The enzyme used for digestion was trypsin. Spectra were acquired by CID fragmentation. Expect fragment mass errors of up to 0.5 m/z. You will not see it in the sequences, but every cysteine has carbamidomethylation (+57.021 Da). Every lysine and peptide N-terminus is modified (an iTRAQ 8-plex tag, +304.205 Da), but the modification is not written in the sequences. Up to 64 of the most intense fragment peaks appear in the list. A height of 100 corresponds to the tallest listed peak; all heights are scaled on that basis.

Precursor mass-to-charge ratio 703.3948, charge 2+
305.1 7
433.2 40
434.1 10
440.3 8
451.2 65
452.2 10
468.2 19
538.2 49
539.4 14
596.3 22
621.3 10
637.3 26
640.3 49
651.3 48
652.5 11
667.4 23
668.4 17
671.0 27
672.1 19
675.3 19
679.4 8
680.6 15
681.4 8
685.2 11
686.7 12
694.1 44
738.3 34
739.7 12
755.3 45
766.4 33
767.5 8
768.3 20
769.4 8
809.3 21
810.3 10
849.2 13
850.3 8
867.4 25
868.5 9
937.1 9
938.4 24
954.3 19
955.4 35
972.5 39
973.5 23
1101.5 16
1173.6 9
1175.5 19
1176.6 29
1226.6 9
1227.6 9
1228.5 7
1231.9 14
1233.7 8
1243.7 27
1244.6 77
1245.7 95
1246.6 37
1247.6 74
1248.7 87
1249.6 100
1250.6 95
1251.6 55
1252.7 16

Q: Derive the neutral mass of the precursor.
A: First m/z − 1.00728, then × 2: 1404.775 Da.

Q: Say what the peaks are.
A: y1 +K (451.2); y3 +TV (651.3); y4 +D (766.4); y6 +GD (938.4); b1 +Y (468.2); b3 +GD (640.3); b4 +D (755.3); b6 +TV (955.4); y1-H2O (433.2); a1 (440.3); parent-H2O^2 (694.1); y1-H2O M+1 (434.1); y1 M+1 (452.2); y4 M+1 (767.5)

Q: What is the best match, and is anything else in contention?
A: YGDDTVK
How sure: 85%
Alternative assignments: something else (confidence 15%)

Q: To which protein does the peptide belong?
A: V-type proton ATPase subunit H (VMA13, P41807), residues 109 to 115.

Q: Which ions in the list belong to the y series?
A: y1, y3, y4 and y6.

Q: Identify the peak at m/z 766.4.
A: Peak m/z 766.4 -> y4: the last 4 residues (DTVK), charge 1+.

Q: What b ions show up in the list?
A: b1, b3, b4 and b6.